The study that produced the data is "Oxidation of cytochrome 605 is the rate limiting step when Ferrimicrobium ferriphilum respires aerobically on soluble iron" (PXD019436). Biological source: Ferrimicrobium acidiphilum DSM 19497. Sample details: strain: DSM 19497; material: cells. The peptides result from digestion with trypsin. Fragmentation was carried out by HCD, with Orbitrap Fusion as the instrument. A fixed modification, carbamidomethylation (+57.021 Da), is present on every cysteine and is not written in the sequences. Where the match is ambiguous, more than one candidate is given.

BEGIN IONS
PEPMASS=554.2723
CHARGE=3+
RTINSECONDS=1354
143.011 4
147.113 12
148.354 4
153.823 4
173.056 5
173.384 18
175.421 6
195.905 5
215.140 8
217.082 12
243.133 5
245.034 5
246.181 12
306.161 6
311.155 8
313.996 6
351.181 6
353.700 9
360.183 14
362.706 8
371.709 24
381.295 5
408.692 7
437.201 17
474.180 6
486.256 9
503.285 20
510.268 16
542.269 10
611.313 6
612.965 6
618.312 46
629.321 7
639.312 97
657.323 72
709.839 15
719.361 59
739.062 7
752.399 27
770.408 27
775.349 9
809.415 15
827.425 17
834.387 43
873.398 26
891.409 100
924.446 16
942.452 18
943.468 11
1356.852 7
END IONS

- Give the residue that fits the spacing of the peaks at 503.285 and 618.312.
  The difference is 115.027, which corresponds to aspartate (D), residue mass 115.027.

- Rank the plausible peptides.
  ELREELGDTDQEVK (confidence 99%)

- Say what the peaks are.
  891.409: y8+
639.312: b5-H2O+
657.323: b5+
719.361: y6+
618.312: y5+
834.387: y7+
752.399: b6-H2O+
770.408: b6+
873.398: y8-H2O+
503.285: y4+
942.452: b8+
827.425: b7+
437.201: y8-H2O++
924.446: b8-H2O+
510.268: b4-H2O+
809.415: b7-H2O+
709.839: y12++
360.183: y6++
147.113: y1+
246.181: y2+
217.082: internal DT
486.256: y4-NH3+
215.140: a2+
408.692: y7-H2O++
351.181: y6-H2O++
243.133: b2+
173.056: internal GD

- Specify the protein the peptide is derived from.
  PAC2 family protein (FEAC_07250, A0A0D8FWE7), residues 224 to 237.

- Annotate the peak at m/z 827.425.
  The peak at m/z 827.425 is b7+: the first 7 residues (ELREELG), charge 1+.